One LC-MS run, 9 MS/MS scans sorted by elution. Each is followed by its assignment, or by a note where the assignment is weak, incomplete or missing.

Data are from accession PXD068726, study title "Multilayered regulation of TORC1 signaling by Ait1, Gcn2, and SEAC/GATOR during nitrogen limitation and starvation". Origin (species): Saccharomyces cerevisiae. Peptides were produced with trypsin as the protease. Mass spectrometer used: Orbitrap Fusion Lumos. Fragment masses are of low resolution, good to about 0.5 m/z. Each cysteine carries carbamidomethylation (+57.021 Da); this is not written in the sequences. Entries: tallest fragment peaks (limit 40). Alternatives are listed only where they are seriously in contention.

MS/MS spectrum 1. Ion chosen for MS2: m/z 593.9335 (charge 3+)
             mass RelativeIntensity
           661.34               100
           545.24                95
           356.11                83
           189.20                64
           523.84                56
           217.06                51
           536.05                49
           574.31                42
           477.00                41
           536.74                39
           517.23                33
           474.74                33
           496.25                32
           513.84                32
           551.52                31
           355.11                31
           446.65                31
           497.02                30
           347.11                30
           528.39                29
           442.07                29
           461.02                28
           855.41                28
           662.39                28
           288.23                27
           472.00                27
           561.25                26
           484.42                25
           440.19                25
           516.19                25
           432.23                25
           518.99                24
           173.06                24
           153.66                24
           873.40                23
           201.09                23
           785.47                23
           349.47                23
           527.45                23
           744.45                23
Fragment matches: {"661.34": "y7+", "523.84": "y10++", "574.31": "y6+", "517.23": "y5+", "474.74": "y10-H3PO4++", "347.11": "y3+", "442.07": "b9-H2O++ or y4-H2O+", "662.39": "y7+ isotope", "561.25": "parent-H3PO4+++", "440.19": "y9++"}
First choice: RSSSTGTGS[Phospho]AM[Oxidation]SGGLATR (30%) or RSSSTGT[Phospho]GSAM[Oxidation]SGGLATR (15%) or RSSS[Phospho]TGTGSAM[Oxidation]SGGLATR (10%) or RSS[Phospho]STGTGSAM[Oxidation]SGGLATR (10%)

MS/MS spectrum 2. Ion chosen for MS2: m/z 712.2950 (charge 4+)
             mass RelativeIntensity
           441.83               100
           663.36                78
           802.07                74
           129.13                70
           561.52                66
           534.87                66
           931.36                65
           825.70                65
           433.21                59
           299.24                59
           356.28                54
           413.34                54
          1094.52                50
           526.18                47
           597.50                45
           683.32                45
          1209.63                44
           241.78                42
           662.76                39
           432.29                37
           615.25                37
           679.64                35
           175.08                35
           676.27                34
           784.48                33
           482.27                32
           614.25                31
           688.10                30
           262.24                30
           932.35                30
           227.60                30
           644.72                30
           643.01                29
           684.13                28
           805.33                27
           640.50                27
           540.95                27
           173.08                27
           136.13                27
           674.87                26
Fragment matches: {"441.83": "b8++", "129.13": "a1+", "561.52": "y5+", "534.87": "b10++", "433.21": "b12+++", "299.24": "b5++", "356.28": "b6++", "413.34": "b7++", "1094.52": "b20-H3PO4++ or y10-H3PO4+", "597.50": "b5+", "1209.63": "y11-H3PO4+", "241.78": "b4++", "432.29": "y4+", "175.08": "y1+", "676.27": "y6+", "784.48": "y14-H3PO4++", "482.27": "b4+", "688.10": "parent-H3PO4++++", "262.24": "y2+", "805.33": "y7+", "173.08": "b3++", "136.13": "imm Y", "674.87": "y18+++"}
First choice: RGMHDNNGADLDDKDYGS[Phospho]EDEAVSR (95%)

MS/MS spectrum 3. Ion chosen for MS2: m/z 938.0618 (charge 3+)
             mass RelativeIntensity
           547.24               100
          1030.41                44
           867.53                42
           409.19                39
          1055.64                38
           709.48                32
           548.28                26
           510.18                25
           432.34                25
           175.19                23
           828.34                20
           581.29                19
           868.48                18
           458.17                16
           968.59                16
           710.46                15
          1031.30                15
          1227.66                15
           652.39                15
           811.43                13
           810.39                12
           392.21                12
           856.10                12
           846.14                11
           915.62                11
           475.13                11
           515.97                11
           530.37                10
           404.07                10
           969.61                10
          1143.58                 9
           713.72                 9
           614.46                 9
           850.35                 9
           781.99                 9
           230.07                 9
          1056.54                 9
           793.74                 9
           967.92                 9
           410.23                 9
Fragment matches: {"547.24": "b4+", "1030.41": "b9-H3PO4+", "867.53": "y9+", "409.19": "y3+", "1055.64": "y11+", "709.48": "y7+", "548.28": "b4+ isotope", "510.18": "y4+", "432.34": "b3+", "175.19": "y1+", "828.34": "b7-H2O+", "581.29": "y5+", "868.48": "y9+ isotope", "458.17": "b8-H3PO4++", "968.59": "y10+", "710.46": "y7+ isotope", "1031.30": "b9-H3PO4+ isotope", "1227.66": "y13+", "652.39": "y6+", "810.39": "y8+", "392.21": "y3-NH3+", "515.97": "b9-H3PO4++", "530.37": "b4-NH3+", "969.61": "y10+ isotope", "614.46": "y13++", "1056.54": "y11+ isotope", "793.74": "b13++", "410.23": "y3+ isotope"}
First choice: RFQDPSDS[Phospho]DLNDDGDSTGTGAATPHR (75%) or RFQDPS[Phospho]DSDLNDDGDSTGTGAATPHR (20%)

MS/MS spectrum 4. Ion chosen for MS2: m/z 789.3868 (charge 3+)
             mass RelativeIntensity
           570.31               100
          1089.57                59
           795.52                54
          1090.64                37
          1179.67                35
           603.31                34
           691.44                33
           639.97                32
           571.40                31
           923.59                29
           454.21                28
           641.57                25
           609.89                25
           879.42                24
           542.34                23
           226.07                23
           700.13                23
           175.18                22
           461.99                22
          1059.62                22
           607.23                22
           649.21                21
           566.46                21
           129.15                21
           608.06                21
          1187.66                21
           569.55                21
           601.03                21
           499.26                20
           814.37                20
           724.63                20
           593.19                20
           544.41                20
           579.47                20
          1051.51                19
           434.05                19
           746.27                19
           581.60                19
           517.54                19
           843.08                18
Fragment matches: {"570.31": "b5+", "795.52": "b7+", "1179.67": "b10+", "571.40": "b5+ isotope", "923.59": "b8+", "879.42": "y8-H3PO4+", "542.34": "y4+", "175.18": "y1+", "129.15": "a1+", "1187.66": "y10+", "814.37": "y7+", "1051.51": "b9+", "581.60": "b10-H2O++"}
First choice: RPTSQPQQQQPLYNASLSS[Phospho]R (45%) or RPTSQPQQQQPLYNAS[Phospho]LSSR (25%) or RPTSQPQQQQPLYNASLS[Phospho]SR (25%)

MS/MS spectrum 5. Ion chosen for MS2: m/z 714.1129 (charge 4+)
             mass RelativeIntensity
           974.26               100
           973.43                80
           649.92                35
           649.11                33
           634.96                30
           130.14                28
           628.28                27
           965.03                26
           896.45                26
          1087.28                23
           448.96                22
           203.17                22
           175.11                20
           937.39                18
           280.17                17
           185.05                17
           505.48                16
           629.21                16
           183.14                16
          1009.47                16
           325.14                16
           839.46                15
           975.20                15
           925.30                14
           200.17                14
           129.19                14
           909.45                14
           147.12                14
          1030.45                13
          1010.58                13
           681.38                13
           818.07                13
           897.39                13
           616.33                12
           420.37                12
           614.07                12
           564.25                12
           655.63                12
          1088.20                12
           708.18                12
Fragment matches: {"973.43": "y18++", "130.14": "y1-NH3+", "896.45": "y8+", "1087.28": "y20++", "448.96": "y8++", "203.17": "b2+", "175.11": "a2+", "185.05": "b2-H2O+", "505.48": "y9++", "1009.47": "y9+", "839.46": "y7+", "925.30": "y17++", "129.19": "y1-H2O+", "147.12": "y1+", "1030.45": "y19++", "1010.58": "y9+ isotope", "681.38": "b6+", "897.39": "y8+ isotope", "420.37": "y7++"}
First choice: TTTS[Phospho]PINIPGGNRDNLIIGPHSHSFK (75%) or TTT[Phospho]SPINIPGGNRDNLIIGPHSHSFK (10%)

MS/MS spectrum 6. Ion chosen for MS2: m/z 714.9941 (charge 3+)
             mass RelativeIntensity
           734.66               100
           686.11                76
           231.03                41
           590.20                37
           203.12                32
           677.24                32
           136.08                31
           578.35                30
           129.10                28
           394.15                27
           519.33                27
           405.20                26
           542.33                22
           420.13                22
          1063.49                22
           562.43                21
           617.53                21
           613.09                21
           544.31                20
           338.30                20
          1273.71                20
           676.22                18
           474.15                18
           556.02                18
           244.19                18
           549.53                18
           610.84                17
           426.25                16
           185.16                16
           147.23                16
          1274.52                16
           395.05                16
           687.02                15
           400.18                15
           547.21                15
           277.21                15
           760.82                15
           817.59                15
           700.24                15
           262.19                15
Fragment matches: {"734.66": "y13++ or y14-H3PO4++", "686.11": "y12++ or y13-H3PO4++", "231.03": "b2+", "590.20": "y6-H3PO4+", "203.12": "a2+", "136.08": "imm Y", "578.35": "b5+", "129.10": "y1-H2O+", "394.15": "b3+", "519.33": "y5-H3PO4+", "1063.49": "y10-H3PO4+", "338.30": "b6++", "1273.71": "y12-H3PO4+", "244.19": "y2-H2O+", "147.23": "y1+", "262.19": "y2+"}
First choice: TEYLAPPPLSEEQAS[Phospho]STDK (40%) or TEYLAPPPLSEEQASS[Phospho]TDK (35%) or TEYLAPPPLSEEQASST[Phospho]DK (25%)

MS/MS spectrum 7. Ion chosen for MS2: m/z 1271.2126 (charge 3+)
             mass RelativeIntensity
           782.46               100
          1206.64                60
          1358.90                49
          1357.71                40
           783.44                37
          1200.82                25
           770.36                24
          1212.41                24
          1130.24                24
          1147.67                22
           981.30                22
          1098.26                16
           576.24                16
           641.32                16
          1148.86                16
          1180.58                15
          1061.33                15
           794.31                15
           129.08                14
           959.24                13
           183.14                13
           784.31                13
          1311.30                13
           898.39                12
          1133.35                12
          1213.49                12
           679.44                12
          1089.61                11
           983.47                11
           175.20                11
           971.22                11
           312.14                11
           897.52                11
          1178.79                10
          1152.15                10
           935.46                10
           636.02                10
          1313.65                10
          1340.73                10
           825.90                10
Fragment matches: {"782.46": "y7+", "1358.90": "y25-H3PO4++", "1357.71": "y12+", "783.44": "y7+ isotope", "770.36": "b7-H3PO4+", "1147.67": "y10+", "641.32": "b6-H3PO4+", "1148.86": "y10+ isotope", "1311.30": "b11-NH3+", "679.44": "y12++", "175.20": "y1+", "897.52": "y8+", "1340.73": "y12-NH3+"}
First choice: S[Phospho]REAQSEESEDEES[Phospho]GSKENGEPLSYDPLGNLIR (20%) or S[Phospho]REAQSEESEDEESGS[Phospho]KENGEPLSYDPLGNLIR (15%) or SREAQS[Phospho]EESEDEES[Phospho]GSKENGEPLSYDPLGNLIR (15%) or SREAQS[Phospho]EESEDEESGS[Phospho]KENGEPLSYDPLGNLIR (15%)

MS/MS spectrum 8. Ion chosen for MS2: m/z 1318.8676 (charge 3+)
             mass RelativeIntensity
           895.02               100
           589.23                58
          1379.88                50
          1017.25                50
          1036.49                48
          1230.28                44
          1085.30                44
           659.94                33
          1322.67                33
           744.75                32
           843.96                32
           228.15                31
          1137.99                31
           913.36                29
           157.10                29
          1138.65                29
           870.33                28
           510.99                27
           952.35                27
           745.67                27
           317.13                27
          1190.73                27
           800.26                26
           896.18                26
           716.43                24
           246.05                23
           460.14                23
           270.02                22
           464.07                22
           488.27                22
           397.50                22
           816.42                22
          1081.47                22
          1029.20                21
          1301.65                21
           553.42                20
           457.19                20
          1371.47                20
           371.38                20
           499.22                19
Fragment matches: {"895.02": "y16++", "589.23": "y5+", "1379.88": "y25-H3PO4++", "1017.25": "y18++", "1230.28": "y22-H3PO4++", "659.94": "y11++", "744.75": "y13++", "228.15": "b3-H2O+", "1137.99": "y20++", "157.10": "b2-H2O+ or y1-H2O+", "952.35": "y17++", "317.13": "b4+", "716.43": "y12++", "246.05": "b3+", "460.14": "y4+", "816.42": "y7-NH3+", "1081.47": "y19++ or b11-H2O+", "1301.65": "y11-NH3+", "457.19": "b6-H3PO4+", "1371.47": "y24++"}
First choice: SSAAAS[Phospho]DNDSIDAIS[Phospho]DLEEDANDGLVDRDEDEGVER (45%) or SSAAASDNDS[Phospho]IDAIS[Phospho]DLEEDANDGLVDRDEDEGVER (25%) or SS[Phospho]AAASDNDSIDAIS[Phospho]DLEEDANDGLVDRDEDEGVER (5%) or SSAAAS[Phospho]DNDS[Phospho]IDAISDLEEDANDGLVDRDEDEGVER (5%)

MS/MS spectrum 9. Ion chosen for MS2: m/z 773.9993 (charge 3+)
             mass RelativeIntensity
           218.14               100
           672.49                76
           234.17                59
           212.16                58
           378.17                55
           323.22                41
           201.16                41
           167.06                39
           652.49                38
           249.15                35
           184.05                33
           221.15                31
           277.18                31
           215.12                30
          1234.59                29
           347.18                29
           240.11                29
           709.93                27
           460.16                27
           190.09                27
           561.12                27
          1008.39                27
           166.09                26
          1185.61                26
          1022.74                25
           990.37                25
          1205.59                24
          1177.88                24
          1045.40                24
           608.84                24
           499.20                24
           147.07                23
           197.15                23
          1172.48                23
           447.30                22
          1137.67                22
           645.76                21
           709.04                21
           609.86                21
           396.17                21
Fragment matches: {"218.14": "b2+", "672.49": "y6+", "234.17": "y2+", "652.49": "y12-H3PO4++ or y11++", "347.18": "y3+", "190.09": "a2+", "561.12": "b5-H2O+ or y10-NH3++", "166.09": "b3++", "147.07": "y1+", "1137.67": "y10+"}
First choice: GCLTFEPNPS[Phospho]PNSS[Phospho]PDLLSK (60%) or GCLTFEPNPS[Phospho]PNS[Phospho]SPDLLSK (10%) or GCLT[Phospho]FEPNPSPNSS[Phospho]PDLLSK (5%) or GCLTFEPNPSPNS[Phospho]S[Phospho]PDLLSK (5%)